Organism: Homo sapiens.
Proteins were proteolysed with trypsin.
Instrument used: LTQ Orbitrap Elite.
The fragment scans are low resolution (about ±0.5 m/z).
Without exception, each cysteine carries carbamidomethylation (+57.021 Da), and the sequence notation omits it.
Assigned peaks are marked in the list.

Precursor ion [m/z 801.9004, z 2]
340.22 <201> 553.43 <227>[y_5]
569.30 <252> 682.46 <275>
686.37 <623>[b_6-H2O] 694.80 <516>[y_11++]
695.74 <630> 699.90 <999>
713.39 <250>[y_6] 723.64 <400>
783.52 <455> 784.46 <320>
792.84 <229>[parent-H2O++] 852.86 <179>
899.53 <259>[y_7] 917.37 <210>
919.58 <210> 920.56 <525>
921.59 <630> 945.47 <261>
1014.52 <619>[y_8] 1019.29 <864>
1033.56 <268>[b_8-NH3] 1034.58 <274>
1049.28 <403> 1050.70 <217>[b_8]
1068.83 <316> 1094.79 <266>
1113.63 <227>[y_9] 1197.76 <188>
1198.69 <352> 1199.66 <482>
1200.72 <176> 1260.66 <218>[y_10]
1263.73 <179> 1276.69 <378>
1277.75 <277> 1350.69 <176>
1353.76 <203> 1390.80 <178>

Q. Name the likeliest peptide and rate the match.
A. TIQFVDWCPTGFK[+4.0251]
Assignment confidence: high

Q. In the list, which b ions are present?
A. b8.